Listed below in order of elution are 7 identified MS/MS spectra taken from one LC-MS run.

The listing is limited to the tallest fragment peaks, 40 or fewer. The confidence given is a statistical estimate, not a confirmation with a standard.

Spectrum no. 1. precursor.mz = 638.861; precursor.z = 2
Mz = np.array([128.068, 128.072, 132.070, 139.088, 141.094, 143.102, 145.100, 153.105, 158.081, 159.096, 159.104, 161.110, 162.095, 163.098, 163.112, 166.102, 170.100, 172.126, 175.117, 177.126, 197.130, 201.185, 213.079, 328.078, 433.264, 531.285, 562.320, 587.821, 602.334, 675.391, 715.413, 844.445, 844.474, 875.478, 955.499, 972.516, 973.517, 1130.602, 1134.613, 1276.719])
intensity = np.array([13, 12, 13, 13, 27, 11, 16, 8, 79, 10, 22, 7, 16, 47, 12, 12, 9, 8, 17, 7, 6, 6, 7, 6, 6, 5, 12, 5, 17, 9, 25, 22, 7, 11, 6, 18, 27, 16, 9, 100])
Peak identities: {"y1": 175.117, "b1": 433.264, "y4": 531.285, "b2": 562.320, "y5": 602.334, "b3": 675.391, "y6": 715.413, "y7": 844.445, "b5": 875.478}
ID: [+304.2054]-QEIAEINR [0.99]
Molecular formula: C47[13C]7H93N16[15N]O18; Share of listed intensity explained: 18%; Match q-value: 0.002; Observed mass: 1275.707 Da

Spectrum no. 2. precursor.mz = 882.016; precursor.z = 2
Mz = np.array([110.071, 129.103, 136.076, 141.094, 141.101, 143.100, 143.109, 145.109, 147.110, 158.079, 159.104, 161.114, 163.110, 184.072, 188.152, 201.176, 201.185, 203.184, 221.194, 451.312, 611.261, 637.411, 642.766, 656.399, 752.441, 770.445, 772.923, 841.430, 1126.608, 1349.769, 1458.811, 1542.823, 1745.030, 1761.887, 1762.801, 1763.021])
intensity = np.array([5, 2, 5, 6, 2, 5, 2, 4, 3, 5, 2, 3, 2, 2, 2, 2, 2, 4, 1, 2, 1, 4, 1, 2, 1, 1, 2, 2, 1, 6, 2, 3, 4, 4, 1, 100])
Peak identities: {"Imm-H": 110.071, "y1": 451.312, "y3": 637.411, "b3": 656.399, "y4": 752.441, "b4": 770.445, "b7": 1126.608, "precursor": 1763.021}
ID: [+304.2054]-HTLNQIDSVK[+304.2054] [0.90]
Molecular formula: C63[13C]14H131N21[15N]2O23; Share of listed intensity explained: 59%; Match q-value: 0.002; Protein match: Alpha-2-HS-glycoprotein (AHSG, P12763); Observed mass: 1762.017 Da

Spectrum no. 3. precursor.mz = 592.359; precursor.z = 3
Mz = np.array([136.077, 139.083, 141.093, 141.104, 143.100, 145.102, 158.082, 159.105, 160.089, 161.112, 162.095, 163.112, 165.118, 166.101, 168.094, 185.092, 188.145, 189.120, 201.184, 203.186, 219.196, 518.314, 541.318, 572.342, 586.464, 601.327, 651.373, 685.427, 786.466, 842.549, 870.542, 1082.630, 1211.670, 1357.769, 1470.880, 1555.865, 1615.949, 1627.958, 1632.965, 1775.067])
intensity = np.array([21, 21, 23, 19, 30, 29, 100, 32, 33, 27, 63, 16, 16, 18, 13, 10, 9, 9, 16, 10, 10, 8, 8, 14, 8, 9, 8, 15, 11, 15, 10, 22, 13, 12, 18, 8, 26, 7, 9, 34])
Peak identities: {"b2-NH3": 572.342, "b3-NH3": 685.427, "a5": 842.549, "b5": 870.542, "b7": 1082.630, "b8": 1211.670, "precursor": 1775.067}
ID: [+304.2054]-QRLPAPDEK[+304.2054]I [0.90]
Molecular formula: C65[13C]14H135N21[15N]2O22; Share of listed intensity explained: 16%; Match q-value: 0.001; Observed mass: 1774.055 Da

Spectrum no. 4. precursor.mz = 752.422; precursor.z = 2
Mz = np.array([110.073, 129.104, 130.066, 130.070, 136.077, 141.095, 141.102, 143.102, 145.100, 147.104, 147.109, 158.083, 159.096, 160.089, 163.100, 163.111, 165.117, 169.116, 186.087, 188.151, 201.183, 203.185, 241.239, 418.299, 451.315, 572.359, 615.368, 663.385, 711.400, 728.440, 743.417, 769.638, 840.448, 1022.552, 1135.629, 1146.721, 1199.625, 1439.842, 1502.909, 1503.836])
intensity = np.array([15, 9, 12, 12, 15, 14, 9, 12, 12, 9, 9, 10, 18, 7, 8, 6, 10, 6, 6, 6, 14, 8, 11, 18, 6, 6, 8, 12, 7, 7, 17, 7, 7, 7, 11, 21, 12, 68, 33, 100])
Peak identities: {"b1": 418.299, "y1": 451.315, "y3": 711.400, "precursor-H2O 2+": 743.417, "y4": 840.448, "y6-CH4SO": 1022.552, "precursor": 1503.836}
ID: [+304.2054]-LM[+15.9949]VEMEK[+304.2054] [0.90]
Molecular formula: C51[13C]14H114N14[15N]2O19S2; Share of listed intensity explained: 28%; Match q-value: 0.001; Protein match: Creatine kinase M-type (Ckm, P07310); Observed mass: 1502.829 Da

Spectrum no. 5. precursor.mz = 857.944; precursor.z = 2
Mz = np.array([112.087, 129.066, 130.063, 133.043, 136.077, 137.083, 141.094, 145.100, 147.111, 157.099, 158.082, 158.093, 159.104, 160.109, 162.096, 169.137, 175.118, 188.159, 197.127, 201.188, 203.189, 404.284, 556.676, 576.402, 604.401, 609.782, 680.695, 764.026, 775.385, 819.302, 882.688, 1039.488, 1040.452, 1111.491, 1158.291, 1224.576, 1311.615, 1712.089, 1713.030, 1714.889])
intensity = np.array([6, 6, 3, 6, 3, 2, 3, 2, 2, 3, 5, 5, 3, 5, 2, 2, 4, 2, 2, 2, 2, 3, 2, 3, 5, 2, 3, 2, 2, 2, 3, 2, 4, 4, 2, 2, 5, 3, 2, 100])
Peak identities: {"Imm-R-NH3": 112.087, "Imm-C(cam)": 133.043, "Imm-Y": 136.077, "y1-NH3": 158.093, "y1": 175.118, "b1": 404.284, "a3": 576.402, "b3": 604.401, "y11": 1040.452, "y12": 1111.491, "y13": 1224.576, "y14": 1311.615, "precursor": 1714.889}
ID: [+304.2054]-VSLAGAC[+57.0215]GVGGYGSR [0.90]
Molecular formula: C65[13C]7H119N22[15N]O23S; Share of listed intensity explained: 69%; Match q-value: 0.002; Protein match: Keratin, type II cytoskeletal 5 (KRT5, P13647); Observed mass: 1713.873 Da

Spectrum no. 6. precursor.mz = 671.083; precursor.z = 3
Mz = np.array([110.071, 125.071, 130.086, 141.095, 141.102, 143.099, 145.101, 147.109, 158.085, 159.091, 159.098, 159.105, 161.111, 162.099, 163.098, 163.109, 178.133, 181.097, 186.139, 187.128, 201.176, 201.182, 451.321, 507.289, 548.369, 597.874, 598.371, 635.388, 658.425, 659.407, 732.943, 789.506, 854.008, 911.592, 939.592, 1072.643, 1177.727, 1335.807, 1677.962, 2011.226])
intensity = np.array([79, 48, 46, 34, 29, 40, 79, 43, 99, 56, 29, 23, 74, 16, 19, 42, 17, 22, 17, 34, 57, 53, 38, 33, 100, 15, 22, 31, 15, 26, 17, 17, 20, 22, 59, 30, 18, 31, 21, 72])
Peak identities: {"Imm-W": 159.091, "y1": 451.321, "b2": 507.289, "y2": 548.369, "y3-NH3": 659.407, "y4": 789.506, "a3": 911.592, "b3": 939.592, "y6": 1072.643, "b6": 1335.807, "precursor": 2011.226}
ID: [+304.2054]-AMK[+304.2054]PWIQPK[+304.2054] [0.99]
Molecular formula: C73[13C]21H155N22[15N]3O20S; Share of listed intensity explained: 31%; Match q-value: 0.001; Protein match: Alpha-S2-casein (CSN1S2, P02663); Observed mass: 2010.227 Da

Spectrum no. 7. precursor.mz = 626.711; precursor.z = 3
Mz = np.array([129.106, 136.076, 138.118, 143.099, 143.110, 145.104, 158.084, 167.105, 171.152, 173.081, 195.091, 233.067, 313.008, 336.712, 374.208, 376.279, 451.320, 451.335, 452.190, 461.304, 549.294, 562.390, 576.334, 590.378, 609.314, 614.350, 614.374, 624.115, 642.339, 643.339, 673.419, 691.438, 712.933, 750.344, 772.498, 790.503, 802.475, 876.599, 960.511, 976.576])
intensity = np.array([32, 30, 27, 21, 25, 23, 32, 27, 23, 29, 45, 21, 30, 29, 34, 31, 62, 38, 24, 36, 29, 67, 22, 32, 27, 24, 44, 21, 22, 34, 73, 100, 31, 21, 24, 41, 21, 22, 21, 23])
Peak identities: {"Imm-Y": 136.076, "y1": 451.320, "a3": 562.390, "b3": 590.378, "y2": 614.374, "b4-H2O": 673.419, "b4": 691.438, "b5-H2O": 772.498, "b5": 790.503}
ID: [+304.2054]-SVVTVIDVFYK[+304.2054] [0.99]
Molecular formula: C75[13C]14H144N18[15N]2O23; Share of listed intensity explained: 36%; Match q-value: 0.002; Protein match: Filaggrin-2 (FLG2, Q5D862); Observed mass: 1877.111 Da

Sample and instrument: This sample is of Mus musculus origin. The study seeks proteins that bind SOD1 oligomers (trimers) in mouse tissues. Purified SOD1 proteins were coupled to magnetic beads and used as bait in pull-downs from wild-type mouse brain, spinal cord and skeletal muscle lysates, and bound proteins were identified by mass spectrometry; the runs here cover spinal cord and skeletal muscle pull-downs with two SOD1 mutant baits. Tissue homogenized for total protein; purified SOD1 dimer/trimer proteins covalently linked to magnetic carboxyl beads for pull-down; bound proteins eluted and identified by MALDI TOF/TOF mass spectrometry (5800 TOF/TOF), results processed in Scaffold. Enzyme used for proteolysis: trypsin. MS used: 5800 TOF/TOF.